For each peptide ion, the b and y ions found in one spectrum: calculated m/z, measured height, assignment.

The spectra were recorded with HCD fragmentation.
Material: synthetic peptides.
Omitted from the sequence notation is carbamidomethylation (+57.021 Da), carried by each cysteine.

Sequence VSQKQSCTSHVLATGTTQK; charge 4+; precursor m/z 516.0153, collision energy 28
m/z 147.113 intensidad 5 y1
m/z 187.108 intensidad 11 b2
m/z 275.171 intensidad 2 y2
m/z 318.172 intensidad 3 y6^2+
m/z 376.219 intensidad 5 y3
m/z 381.845 intensidad 3 b10^3+
m/z 414.868 intensidad 5 b11^3+
m/z 452.563 intensidad 2 b12^3+
m/z 477.267 intensidad 4 y4
m/z 509.924 intensidad 3 b14^3+
m/z 528.296 intensidad 3 y10^2+
m/z 534.288 intensidad 15 y5
m/z 571.320 intensidad 1 b5
m/z 571.812 intensidad 2 y11^2+
m/z 572.264 intensidad 23 b10^2+
m/z 582.965 intensidad 12 y16^3+
m/z 621.798 intensidad 9 b11^2+
m/z 625.651 intensidad 10 y17^3+
m/z 635.336 intensidad 14 y6
m/z 654.662 intensidad 100 y18^3+
m/z 678.340 intensidad 8 b12^2+
m/z 702.351 intensidad 3 y13^2+
m/z 706.373 intensidad 23 y7
m/z 713.859 intensidad 9 b13^2+
m/z 745.867 intensidad 10 y14^2+
m/z 764.383 intensidad 1 b14^2+
m/z 792.894 intensidad 2 b15^2+
m/z 809.896 intensidad 10 y15^2+
m/z 819.457 intensidad 20 y8
m/z 873.944 intensidad 11 y16^2+
m/z 918.525 intensidad 5 y9
m/z 1006.462 intensidad 1 b9

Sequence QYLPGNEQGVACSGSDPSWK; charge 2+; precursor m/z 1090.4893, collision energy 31
m/z 147.113 intensidad 5 y1
m/z 292.129 intensidad 37 b2
m/z 333.192 intensidad 13 y2
m/z 405.213 intensidad 38 b3
m/z 420.224 intensidad 4 y3
m/z 517.277 intensidad 100 y4
m/z 632.304 intensidad 5 y5
m/z 719.336 intensidad 2 y6
m/z 776.357 intensidad 8 y7
m/z 802.373 intensidad 2 b7
m/z 863.389 intensidad 12 y8
m/z 888.386 intensidad 44 y17^2+
m/z 944.928 intensidad 10 y18^2+
m/z 1023.420 intensidad 16 y9
m/z 1094.457 intensidad 30 y10
m/z 1193.526 intensidad 6 y11
m/z 1250.547 intensidad 17 y12
m/z 1378.606 intensidad 5 y13
m/z 1507.648 intensidad 3 y14
m/z 1621.691 intensidad 2 y15
m/z 1678.713 intensidad 3 y16
m/z 1775.765 intensidad 18 y17

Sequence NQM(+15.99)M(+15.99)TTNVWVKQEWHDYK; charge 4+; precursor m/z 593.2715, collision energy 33
m/z 147.113 intensidad 37 y1
m/z 243.109 intensidad 49 b2
m/z 310.176 intensidad 100 y2
m/z 390.144 intensidad 7 b3
m/z 425.203 intensidad 21 y3
m/z 537.180 intensidad 9 b4
m/z 562.262 intensidad 38 y4
m/z 567.272 intensidad 41 y8^2+
m/z 616.807 intensidad 44 y9^2+
m/z 709.846 intensidad 67 y10^2+
m/z 748.341 intensidad 26 y5
m/z 759.380 intensidad 27 y11^2+
m/z 816.402 intensidad 30 y12^2+
m/z 853.318 intensidad 18 b7
m/z 877.384 intensidad 20 y6
m/z 917.450 intensidad 19 y14^2+
m/z 1005.442 intensidad 31 y7
m/z 1133.537 intensidad 27 y8
m/z 1232.606 intensidad 7 y9

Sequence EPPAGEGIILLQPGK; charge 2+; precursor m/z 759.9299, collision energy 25
m/z 147.113 intensidad 3 y1
m/z 204.134 intensidad 4 y2
m/z 227.103 intensidad 8 b2
m/z 301.187 intensidad 100 y3
m/z 324.155 intensidad 1 b3
m/z 395.193 intensidad 1 b4
m/z 429.246 intensidad 22 y4
m/z 452.214 intensidad 1 b5
m/z 542.330 intensidad 16 y5
m/z 581.257 intensidad 2 b6
m/z 646.882 intensidad 62 y13^2+
m/z 655.414 intensidad 26 y6
m/z 695.409 intensidad 24 y14^2+
m/z 751.362 intensidad 2 b8
m/z 768.498 intensidad 33 y7
m/z 881.582 intensidad 6 y8
m/z 938.603 intensidad 37 y9
m/z 977.530 intensidad 2 b10
m/z 1067.646 intensidad 13 y10
m/z 1090.614 intensidad 4 b11
m/z 1124.667 intensidad 22 y11
m/z 1195.704 intensidad 8 y12
m/z 1218.673 intensidad 7 b12
m/z 1292.757 intensidad 35 y13

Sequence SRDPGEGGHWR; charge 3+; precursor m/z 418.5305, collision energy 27
m/z 175.119 intensidad 39 y1
m/z 228.614 intensidad 10 b4^2+
m/z 249.632 intensidad 66 y3^2+
m/z 257.124 intensidad 14 b5^2+
m/z 278.143 intensidad 28 y4^2+
m/z 306.654 intensidad 72 y5^2+
m/z 321.646 intensidad 13 b6^2+
m/z 359.167 intensidad 100 b3
m/z 361.198 intensidad 64 y2
m/z 371.175 intensidad 13 y6^2+
m/z 448.212 intensidad 74 y8^2+
m/z 498.257 intensidad 14 y3
m/z 513.242 intensidad 78 b5
m/z 555.279 intensidad 28 y4
m/z 612.300 intensidad 82 y5
m/z 642.284 intensidad 46 b6
m/z 741.343 intensidad 13 y6
m/z 756.327 intensidad 34 b8
m/z 798.364 intensidad 13 y7

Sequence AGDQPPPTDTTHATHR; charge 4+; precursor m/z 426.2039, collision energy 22
m/z 129.066 intensidad 7 b2
m/z 175.119 intensidad 3 y1
m/z 244.093 intensidad 15 b3
m/z 372.151 intensidad 29 b4
m/z 379.520 intensidad 4 y10^3+
m/z 411.871 intensidad 11 y11^3+
m/z 412.212 intensidad 10 y7^2+
m/z 444.221 intensidad 24 y12^3+
m/z 469.204 intensidad 30 b5
m/z 469.726 intensidad 15 y8^2+
m/z 520.249 intensidad 26 y9^2+
m/z 525.250 intensidad 8 y14^3+
m/z 566.257 intensidad 7 b6
m/z 568.776 intensidad 100 y10^2+
m/z 617.302 intensidad 31 y11^2+
m/z 665.829 intensidad 13 y12^2+